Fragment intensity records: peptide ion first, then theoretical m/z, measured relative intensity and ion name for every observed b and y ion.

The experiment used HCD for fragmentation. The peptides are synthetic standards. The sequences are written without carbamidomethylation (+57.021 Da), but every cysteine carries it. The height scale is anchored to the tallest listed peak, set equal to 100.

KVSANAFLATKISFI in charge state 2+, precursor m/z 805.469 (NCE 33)
m/z 132.102: 19 = y1+
m/z 228.171: 35 = b2+
m/z 279.170: 46 = y2+
m/z 315.203: 18 = b3+
m/z 366.202: 10 = y3+
m/z 386.240: 14 = b4+
m/z 479.286: 12 = y4+
m/z 500.283: 11 = b5+
m/z 566.330: 8 = b11++
m/z 571.320: 40 = b6+
m/z 607.381: 40 = y5+
m/z 622.872: 73 = b12++
m/z 648.372: 24 = y12++
m/z 666.388: 59 = b13++
m/z 708.429: 35 = y6+
m/z 718.388: 57 = b7+
m/z 739.922: 31 = b14++
m/z 779.466: 40 = y7+
m/z 831.472: 59 = b8+
m/z 902.509: 98 = b9+
m/z 1003.557: 100 = b10+
m/z 1039.619: 24 = y9+
m/z 1131.652: 43 = b11+
m/z 1224.699: 24 = y11+
m/z 1244.736: 20 = b12+
m/z 1382.768: 26 = y13+

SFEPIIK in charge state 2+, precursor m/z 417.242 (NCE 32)
m/z 147.113: 34 = y1+
m/z 235.108: 50 = b2+
m/z 235.670: 3 = y4++
m/z 260.197: 75 = y2+
m/z 364.150: 3 = b3+
m/z 373.281: 14 = y3+
m/z 373.726: 2 = y6++
m/z 461.203: 2 = b4+
m/z 470.334: 100 = y4+
m/z 574.287: 1 = b5+
m/z 599.376: 39 = y5+
m/z 746.445: 9 = y6+

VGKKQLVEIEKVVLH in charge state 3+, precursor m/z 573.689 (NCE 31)
m/z 156.077: 100 = y1+
m/z 157.097: 3 = b2+
m/z 269.161: 19 = y2+
m/z 285.192: 5 = b3+
m/z 298.200: 7 = y5++
m/z 327.719: 3 = b6++
m/z 362.721: 3 = y6++
m/z 368.229: 11 = y3+
m/z 377.253: 11 = b7++
m/z 413.287: 4 = b4+
m/z 419.263: 16 = y7++
m/z 441.774: 14 = b8++
m/z 467.298: 15 = y4+
m/z 483.785: 7 = y8++
m/z 498.316: 9 = b9++
m/z 533.319: 4 = y9++
m/z 541.346: 16 = b5+
m/z 562.837: 7 = b10++
m/z 589.861: 4 = y10++
m/z 595.393: 17 = y5+
m/z 626.885: 9 = b11++
m/z 653.890: 8 = y11++
m/z 654.430: 19 = b6+
m/z 676.419: 15 = b12++
m/z 717.938: 19 = y12++
m/z 724.435: 21 = y6+
m/z 725.953: 13 = b13++
m/z 753.498: 10 = b7+
m/z 781.985: 2 = y13++
m/z 782.495: 21 = b14++
m/z 810.496: 8 = y14++
m/z 837.519: 10 = y7+
m/z 882.541: 9 = b8+
m/z 966.562: 11 = y8+
m/z 995.625: 4 = b9+
m/z 1065.630: 3 = y9+
m/z 1124.667: 5 = b10+
m/z 1178.714: 1 = y10+

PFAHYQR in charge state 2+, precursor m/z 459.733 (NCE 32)
m/z 175.119: 25 = y1+
m/z 245.128: 34 = b2+
m/z 302.154: 36 = y4++
m/z 303.178: 6 = y2+
m/z 316.166: 10 = b3+
m/z 337.672: 19 = y5++
m/z 411.206: 20 = y6++
m/z 466.241: 35 = y3+
m/z 603.300: 42 = y4+
m/z 674.337: 100 = y5+
m/z 821.405: 59 = y6+

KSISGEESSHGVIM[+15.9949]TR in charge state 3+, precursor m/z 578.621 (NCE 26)
m/z 175.119: 2 = y1+
m/z 216.134: 6 = b2+
m/z 329.218: 4 = b3+
m/z 415.221: 13 = y7++
m/z 423.202: 3 = y3+
m/z 458.737: 3 = y8++
m/z 502.253: 7 = y9++
m/z 521.744: 20 = b10++
m/z 536.286: 10 = y4+
m/z 550.254: 13 = b11++
m/z 566.774: 8 = y10++
m/z 599.789: 12 = b12++
m/z 635.354: 6 = y5+
m/z 659.806: 12 = y12++
m/z 692.376: 28 = y6+
m/z 703.322: 35 = y13++
m/z 731.357: 4 = b7+
m/z 759.865: 30 = y14++
m/z 803.380: 100 = y15++
m/z 905.421: 6 = b9+